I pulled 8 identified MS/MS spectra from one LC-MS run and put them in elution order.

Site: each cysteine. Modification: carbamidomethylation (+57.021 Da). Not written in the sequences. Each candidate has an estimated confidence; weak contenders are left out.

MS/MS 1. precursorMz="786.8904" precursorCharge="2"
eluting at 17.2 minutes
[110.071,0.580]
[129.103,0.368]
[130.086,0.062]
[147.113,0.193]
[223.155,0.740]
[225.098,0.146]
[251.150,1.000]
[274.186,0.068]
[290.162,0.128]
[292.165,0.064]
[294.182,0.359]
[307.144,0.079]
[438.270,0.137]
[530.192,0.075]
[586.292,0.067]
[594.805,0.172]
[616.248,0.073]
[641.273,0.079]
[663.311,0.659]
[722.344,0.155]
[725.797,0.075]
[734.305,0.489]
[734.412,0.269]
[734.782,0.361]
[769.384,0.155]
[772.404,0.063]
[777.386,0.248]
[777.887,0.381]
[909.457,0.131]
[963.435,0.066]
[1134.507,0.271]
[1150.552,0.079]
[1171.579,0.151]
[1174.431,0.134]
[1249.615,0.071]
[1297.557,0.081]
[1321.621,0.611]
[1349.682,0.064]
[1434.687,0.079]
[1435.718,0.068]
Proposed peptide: HLGSTIYHPTGTCK as its M+1 isotope 90%
Calculated mass: 1570.7562 Da; Bonds covered: 6 of 13; Residues whose order the peaks leave open: H1-L2, G3-I6, P9-T12
Explained peaks:
[110.071,0.580] = Imm-H
[129.103,0.368] = y1-H2O
[130.086,0.062] = y1-NH3
[147.113,0.193] = y1
[223.155,0.740] = a2
[225.098,0.146] = ?
[251.150,1.000] = b2
[274.186,0.068] = ?
[290.162,0.128] = b3-H2O
[292.165,0.064] = ?
[294.182,0.359] = ?
[307.144,0.079] = y2
[438.270,0.137] = ?
[530.192,0.075] = ?
[586.292,0.067] = ?
[594.805,0.172] = ?
[616.248,0.073] = ?
[641.273,0.079] = ?
[663.311,0.659] = y6
[722.344,0.155] = ?
[725.797,0.075] = ?
[734.305,0.489] = ?
[734.412,0.269] = ?
[734.782,0.361] = ?
[769.384,0.155] = ?
[772.404,0.063] = b7
[777.386,0.248] = parent-H2O^2
[777.887,0.381] = parent-H2O^2 M+1
[909.457,0.131] = b8
[963.435,0.066] = y8
[1134.507,0.271] = ?
[1150.552,0.079] = ?
[1171.579,0.151] = ?
[1174.431,0.134] = ?
[1249.615,0.071] = ?
[1297.557,0.081] = ?
[1321.621,0.611] = y12
[1349.682,0.064] = ?
[1434.687,0.079] = ?
[1435.718,0.068] = ?

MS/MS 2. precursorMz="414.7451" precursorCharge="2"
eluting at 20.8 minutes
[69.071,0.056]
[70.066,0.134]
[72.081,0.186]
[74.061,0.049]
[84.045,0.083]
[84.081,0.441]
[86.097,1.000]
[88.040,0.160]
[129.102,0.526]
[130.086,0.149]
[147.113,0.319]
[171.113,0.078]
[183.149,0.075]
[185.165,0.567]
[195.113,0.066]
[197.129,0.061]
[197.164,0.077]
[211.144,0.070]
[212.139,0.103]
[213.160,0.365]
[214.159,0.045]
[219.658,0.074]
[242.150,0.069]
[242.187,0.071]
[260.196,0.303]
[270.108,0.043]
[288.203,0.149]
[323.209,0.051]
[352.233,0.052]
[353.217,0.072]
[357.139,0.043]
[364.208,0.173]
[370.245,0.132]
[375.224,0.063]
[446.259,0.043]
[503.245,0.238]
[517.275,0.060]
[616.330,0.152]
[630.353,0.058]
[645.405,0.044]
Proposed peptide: VILPSGDK 90%
Calculated mass: 827.4753 Da; Bonds covered: 3 of 7; Protein: NADP-dependent oxidoreductase domain-containing protein (PSYICH_LOCUS9637, A0A9P0CYL7); Residues whose order the peaks leave open: V1-I2, P4-D7
Explained peaks:
[69.071,0.056] = ?
[70.066,0.134] = Imm-P
[72.081,0.186] = Imm-V
[74.061,0.049] = ?
[84.045,0.083] = ?
[84.081,0.441] = Imm-K-NH3
[86.097,1.000] = Imm-L/I
[88.040,0.160] = Imm-D
[129.102,0.526] = y1-H2O
[130.086,0.149] = y1-NH3
[147.113,0.319] = y1
[171.113,0.078] = ?
[183.149,0.075] = int LP-CO
[185.165,0.567] = a2
[195.113,0.066] = ?
[197.129,0.061] = ?
[197.164,0.077] = ?
[211.144,0.070] = int LP
[212.139,0.103] = ?
[213.160,0.365] = b2
[214.159,0.045] = ?
[219.658,0.074] = ?
[242.150,0.069] = ?
[242.187,0.071] = ?
[260.196,0.303] = ?
[270.108,0.043] = ?
[288.203,0.149] = ?
[323.209,0.051] = ?
[352.233,0.052] = ?
[353.217,0.072] = ?
[357.139,0.043] = int PSGD
[364.208,0.173] = ?
[370.245,0.132] = ?
[375.224,0.063] = ?
[446.259,0.043] = ?
[503.245,0.238] = y5
[517.275,0.060] = ?
[616.330,0.152] = y6
[630.353,0.058] = ?
[645.405,0.044] = ?

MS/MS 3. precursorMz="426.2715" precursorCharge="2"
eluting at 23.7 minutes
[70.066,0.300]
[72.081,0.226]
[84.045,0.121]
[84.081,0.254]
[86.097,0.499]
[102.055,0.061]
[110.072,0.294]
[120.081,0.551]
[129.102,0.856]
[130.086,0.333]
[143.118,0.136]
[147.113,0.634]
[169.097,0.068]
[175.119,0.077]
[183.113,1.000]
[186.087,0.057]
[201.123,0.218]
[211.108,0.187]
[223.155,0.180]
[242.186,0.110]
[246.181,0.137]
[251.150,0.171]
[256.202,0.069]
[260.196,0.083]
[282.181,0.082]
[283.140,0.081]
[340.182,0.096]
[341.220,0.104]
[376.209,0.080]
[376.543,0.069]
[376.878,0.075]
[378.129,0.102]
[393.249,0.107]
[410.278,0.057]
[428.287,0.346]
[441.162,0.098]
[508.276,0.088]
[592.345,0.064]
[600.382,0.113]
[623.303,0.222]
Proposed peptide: (-17.03)-QALKPALK 90%
Calculated mass: 850.5276 Da; Bonds covered: 3 of 7; Protein: Ig-like domain-containing protein (PSYICH_LOCUS13317, A0A9P0D3B4); Residues whose order the peaks leave open: Q1-K4, P5-A6
Explained peaks:
[70.066,0.300] = Imm-P
[72.081,0.226] = ?
[84.045,0.121] = a1
[84.081,0.254] = Imm-K-NH3
[86.097,0.499] = Imm-L/I
[102.055,0.061] = ?
[110.072,0.294] = ?
[120.081,0.551] = ?
[129.102,0.856] = y1-H2O
[130.086,0.333] = y1-NH3
[143.118,0.136] = ?
[147.113,0.634] = y1
[169.097,0.068] = ?
[175.119,0.077] = ?
[183.113,1.000] = ?
[186.087,0.057] = ?
[201.123,0.218] = ?
[211.108,0.187] = ?
[223.155,0.180] = ?
[242.186,0.110] = y2-H2O
[246.181,0.137] = ?
[251.150,0.171] = ?
[256.202,0.069] = ?
[260.196,0.083] = y2
[282.181,0.082] = int PAL
[283.140,0.081] = ?
[340.182,0.096] = ?
[341.220,0.104] = ?
[376.209,0.080] = ?
[376.543,0.069] = ?
[376.878,0.075] = ?
[378.129,0.102] = ?
[393.249,0.107] = ?
[410.278,0.057] = y4-H2O
[428.287,0.346] = y4
[441.162,0.098] = ?
[508.276,0.088] = ?
[592.345,0.064] = b6
[600.382,0.113] = ?
[623.303,0.222] = ?

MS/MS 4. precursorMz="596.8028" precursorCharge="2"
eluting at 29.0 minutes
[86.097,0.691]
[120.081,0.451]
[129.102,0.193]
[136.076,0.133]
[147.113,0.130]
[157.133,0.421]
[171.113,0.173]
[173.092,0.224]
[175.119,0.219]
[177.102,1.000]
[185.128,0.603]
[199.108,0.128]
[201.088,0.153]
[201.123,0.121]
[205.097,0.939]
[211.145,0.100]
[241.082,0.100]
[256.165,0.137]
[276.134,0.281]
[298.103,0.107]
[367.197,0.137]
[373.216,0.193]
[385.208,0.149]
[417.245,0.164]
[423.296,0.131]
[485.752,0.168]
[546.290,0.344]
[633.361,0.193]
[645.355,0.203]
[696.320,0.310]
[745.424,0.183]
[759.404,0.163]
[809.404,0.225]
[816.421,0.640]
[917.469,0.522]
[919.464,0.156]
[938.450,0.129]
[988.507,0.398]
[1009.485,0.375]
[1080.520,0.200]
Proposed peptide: GFATGNVEIER 99%
Calculated mass: 1191.5884 Da; Bonds covered: 8 of 10; Protein: Glycine-rich cell wall structural protein 1.8-like (PSYICH_LOCUS6022, A0A9P0CP03); Residues whose order the peaks leave open: G1-F2, I9-E10
Explained peaks:
[86.097,0.691] = Imm-L/I
[120.081,0.451] = Imm-F
[129.102,0.193] = ?
[136.076,0.133] = ?
[147.113,0.130] = ?
[157.133,0.421] = ?
[171.113,0.173] = ?
[173.092,0.224] = int AT
[175.119,0.219] = y1
[177.102,1.000] = a2
[185.128,0.603] = ?
[199.108,0.128] = ?
[201.088,0.153] = ?
[201.123,0.121] = ?
[205.097,0.939] = b2
[211.145,0.100] = ?
[241.082,0.100] = ?
[256.165,0.137] = ?
[276.134,0.281] = b3
[298.103,0.107] = ?
[367.197,0.137] = ?
[373.216,0.193] = ?
[385.208,0.149] = ?
[417.245,0.164] = y3
[423.296,0.131] = ?
[485.752,0.168] = y9-H2O^2
[546.290,0.344] = y4
[633.361,0.193] = ?
[645.355,0.203] = y5
[696.320,0.310] = ?
[745.424,0.183] = ?
[759.404,0.163] = y6
[809.404,0.225] = ?
[816.421,0.640] = y7
[917.469,0.522] = y8
[919.464,0.156] = ?
[938.450,0.129] = ?
[988.507,0.398] = y9
[1009.485,0.375] = ?
[1080.520,0.200] = ?
Apparently also in the isolation window: IAAEIAEEYGK, 2+, precursor 597.31. Ions: y1 147.113, b2 185.128, b3 256.165, y3 367.197, b4 385.208, y6 696.320, y7 809.404, y8 938.450, y9 1009.485, y10 1080.520

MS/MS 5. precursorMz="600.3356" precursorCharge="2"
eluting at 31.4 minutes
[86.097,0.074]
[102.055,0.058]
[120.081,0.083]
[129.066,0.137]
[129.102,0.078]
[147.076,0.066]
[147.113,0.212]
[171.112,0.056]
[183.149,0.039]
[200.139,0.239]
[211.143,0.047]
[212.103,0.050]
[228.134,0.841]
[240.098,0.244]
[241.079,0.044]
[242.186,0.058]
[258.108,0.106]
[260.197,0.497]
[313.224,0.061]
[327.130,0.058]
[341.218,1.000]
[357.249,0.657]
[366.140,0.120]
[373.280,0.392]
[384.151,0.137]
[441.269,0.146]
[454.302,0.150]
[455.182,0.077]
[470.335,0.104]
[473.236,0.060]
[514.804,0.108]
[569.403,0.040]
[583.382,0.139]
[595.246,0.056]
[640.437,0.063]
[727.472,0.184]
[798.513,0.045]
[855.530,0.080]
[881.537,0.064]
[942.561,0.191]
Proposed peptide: EQSGASAVIPLK 99%
Calculated mass: 1198.6558 Da; Bonds covered: 10 of 11; Protein: Apolipophorin (PSYICH_LOCUS3168, A0A9P0CET2); Residues whose order the peaks leave open: E1-Q2
Explained peaks:
[86.097,0.074] = Imm-L/I
[102.055,0.058] = a1
[120.081,0.083] = ?
[129.066,0.137] = int GA
[129.102,0.078] = y1-H2O
[147.076,0.066] = ?
[147.113,0.212] = y1
[171.112,0.056] = int AV
[183.149,0.039] = int IP-CO
[200.139,0.239] = ?
[211.143,0.047] = int IP
[212.103,0.050] = ?
[228.134,0.841] = ?
[240.098,0.244] = b2-H2O
[241.079,0.044] = b2-NH3
[242.186,0.058] = y2-H2O
[258.108,0.106] = b2
[260.197,0.497] = y2
[313.224,0.061] = ?
[327.130,0.058] = b3-H2O
[341.218,1.000] = ?
[357.249,0.657] = y3
[366.140,0.120] = ?
[373.280,0.392] = ?
[384.151,0.137] = b4-H2O
[441.269,0.146] = ?
[454.302,0.150] = ?
[455.182,0.077] = ?
[470.335,0.104] = y4
[473.236,0.060] = ?
[514.804,0.108] = ?
[569.403,0.040] = y5
[583.382,0.139] = ?
[595.246,0.056] = ?
[640.437,0.063] = y6
[727.472,0.184] = y7
[798.513,0.045] = y8
[855.530,0.080] = y9
[881.537,0.064] = ?
[942.561,0.191] = y10

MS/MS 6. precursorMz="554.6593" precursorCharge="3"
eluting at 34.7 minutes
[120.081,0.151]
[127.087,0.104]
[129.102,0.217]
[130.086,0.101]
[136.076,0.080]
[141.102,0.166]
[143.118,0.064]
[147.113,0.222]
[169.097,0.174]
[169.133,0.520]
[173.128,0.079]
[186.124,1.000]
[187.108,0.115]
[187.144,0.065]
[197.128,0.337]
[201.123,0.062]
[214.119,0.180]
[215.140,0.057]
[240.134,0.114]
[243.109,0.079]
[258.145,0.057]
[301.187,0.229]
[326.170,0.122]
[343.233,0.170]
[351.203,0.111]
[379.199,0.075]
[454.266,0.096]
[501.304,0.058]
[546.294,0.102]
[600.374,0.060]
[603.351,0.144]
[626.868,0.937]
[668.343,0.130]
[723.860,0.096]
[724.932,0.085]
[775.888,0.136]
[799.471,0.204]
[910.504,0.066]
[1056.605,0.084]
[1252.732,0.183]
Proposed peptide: NVPVPVEKPVPYPVK 99%
Calculated mass: 1660.9552 Da; Bonds covered: 7 of 14; Protein: Uncharacterized protein (PSYICH_LOCUS12090, A0A9P0D1D2); Residues whose order the peaks leave open: N1-V2, P3-V4, P5-V6, E7-K8, P9-V10, P11-Y12, P13-V14
Explained peaks:
[120.081,0.151] = ?
[127.087,0.104] = ?
[129.102,0.217] = y1-H2O
[130.086,0.101] = y1-NH3
[136.076,0.080] = Imm-Y
[141.102,0.166] = ?
[143.118,0.064] = ?
[147.113,0.222] = y1
[169.097,0.174] = ?
[169.133,0.520] = int VP-CO
[173.128,0.079] = ?
[186.124,1.000] = a2
[187.108,0.115] = ?
[187.144,0.065] = ?
[197.128,0.337] = int VP
[201.123,0.062] = ?
[214.119,0.180] = b2
[215.140,0.057] = ?
[240.134,0.114] = int EK-H2O
[243.109,0.079] = ?
[258.145,0.057] = int EK
[301.187,0.229] = ?
[326.170,0.122] = int PVE
[343.233,0.170] = y3
[351.203,0.111] = ?
[379.199,0.075] = ?
[454.266,0.096] = int PVEK
[501.304,0.058] = ?
[546.294,0.102] = ?
[600.374,0.060] = ?
[603.351,0.144] = y5
[626.868,0.937] = y11^2
[668.343,0.130] = ?
[723.860,0.096] = ?
[724.932,0.085] = y13^2
[775.888,0.136] = ?
[799.471,0.204] = y7
[910.504,0.066] = ?
[1056.605,0.084] = y9
[1252.732,0.183] = y11

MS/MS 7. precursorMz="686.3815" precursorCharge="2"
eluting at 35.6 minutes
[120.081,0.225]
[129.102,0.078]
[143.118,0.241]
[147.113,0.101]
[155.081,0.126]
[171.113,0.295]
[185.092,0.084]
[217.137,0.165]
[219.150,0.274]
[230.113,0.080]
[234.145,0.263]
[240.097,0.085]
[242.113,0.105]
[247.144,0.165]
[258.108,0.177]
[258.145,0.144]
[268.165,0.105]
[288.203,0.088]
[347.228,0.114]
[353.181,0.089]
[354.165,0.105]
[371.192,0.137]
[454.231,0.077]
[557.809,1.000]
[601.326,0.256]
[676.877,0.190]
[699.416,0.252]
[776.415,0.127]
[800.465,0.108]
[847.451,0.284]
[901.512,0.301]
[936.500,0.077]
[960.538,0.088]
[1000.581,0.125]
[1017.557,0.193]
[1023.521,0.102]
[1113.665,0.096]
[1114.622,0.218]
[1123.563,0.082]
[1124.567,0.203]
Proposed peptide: GISPGLADNTVISK 90%
Calculated mass: 1370.7405 Da; Bonds covered: 9 of 13; Protein: threonine--tRNA ligase (PSYICH_LOCUS6864, A0A9P0CRA3); Residues whose order the peaks leave open: G1-I2, D8-V11
Explained peaks:
[120.081,0.225] = ?
[129.102,0.078] = y1-H2O
[143.118,0.241] = a2
[147.113,0.101] = y1
[155.081,0.126] = int PG
[171.113,0.295] = b2
[185.092,0.084] = int SP
[217.137,0.165] = ?
[219.150,0.274] = ?
[230.113,0.080] = ?
[234.145,0.263] = y2
[240.097,0.085] = ?
[242.113,0.105] = int SPG
[247.144,0.165] = ?
[258.108,0.177] = ?
[258.145,0.144] = b3
[268.165,0.105] = int PGL
[288.203,0.088] = ?
[347.228,0.114] = y3
[353.181,0.089] = ?
[354.165,0.105] = ?
[371.192,0.137] = ?
[454.231,0.077] = int PGLAD
[557.809,1.000] = y11^2
[601.326,0.256] = y12^2
[676.877,0.190] = ?
[699.416,0.252] = ?
[776.415,0.127] = y7
[800.465,0.108] = ?
[847.451,0.284] = y8
[901.512,0.301] = ?
[936.500,0.077] = ?
[960.538,0.088] = y9
[1000.581,0.125] = ?
[1017.557,0.193] = y10
[1023.521,0.102] = ?
[1113.665,0.096] = ?
[1114.622,0.218] = ?
[1123.563,0.082] = ?
[1124.567,0.203] = ?

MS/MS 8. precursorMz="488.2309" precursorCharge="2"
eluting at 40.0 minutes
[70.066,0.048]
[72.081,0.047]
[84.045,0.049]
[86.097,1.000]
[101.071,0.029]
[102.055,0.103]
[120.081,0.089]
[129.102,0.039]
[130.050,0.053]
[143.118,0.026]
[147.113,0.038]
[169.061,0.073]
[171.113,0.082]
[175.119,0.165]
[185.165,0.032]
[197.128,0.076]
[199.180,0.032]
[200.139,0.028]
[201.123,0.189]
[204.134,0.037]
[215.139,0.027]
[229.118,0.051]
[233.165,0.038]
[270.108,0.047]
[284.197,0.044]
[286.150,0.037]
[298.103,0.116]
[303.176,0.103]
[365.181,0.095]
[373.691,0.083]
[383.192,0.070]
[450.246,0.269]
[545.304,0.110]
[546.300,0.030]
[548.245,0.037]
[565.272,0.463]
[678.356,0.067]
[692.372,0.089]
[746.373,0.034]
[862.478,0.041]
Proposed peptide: (-17.03)-QGEIDFQR 99%
Calculated mass: 974.4458 Da; Bonds covered: 6 of 7; Protein: Alpha-actinin, sarcomeric (PSYICH_LOCUS5733, A0A9P0CRR4); Residues whose order the peaks leave open: Q1-G2
Explained peaks:
[70.066,0.048] = ?
[72.081,0.047] = ?
[84.045,0.049] = a1
[86.097,1.000] = Imm-L/I
[101.071,0.029] = Imm-Q
[102.055,0.103] = Imm-E
[120.081,0.089] = Imm-F
[129.102,0.039] = ?
[130.050,0.053] = ?
[143.118,0.026] = ?
[147.113,0.038] = ?
[169.061,0.073] = b2
[171.113,0.082] = ?
[175.119,0.165] = y1
[185.165,0.032] = ?
[197.128,0.076] = ?
[199.180,0.032] = ?
[200.139,0.028] = ?
[201.123,0.189] = int ID-CO
[204.134,0.037] = ?
[215.139,0.027] = ?
[229.118,0.051] = int ID
[233.165,0.038] = ?
[270.108,0.047] = a3
[284.197,0.044] = ?
[286.150,0.037] = y2-NH3
[298.103,0.116] = b3
[303.176,0.103] = y2
[365.181,0.095] = ?
[373.691,0.083] = ?
[383.192,0.070] = ?
[450.246,0.269] = y3
[545.304,0.110] = ?
[546.300,0.030] = ?
[548.245,0.037] = y4-NH3
[565.272,0.463] = y4
[678.356,0.067] = y5
[692.372,0.089] = ?
[746.373,0.034] = ?
[862.478,0.041] = ?

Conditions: The origin of the sample is Psylliodes chrysocephalus. Sample conditions: material: whole body, adult females (pool of 4). The peptides come from proteins digested with trypsin. Which instrument and fragmentation? Q Exactive and HCD.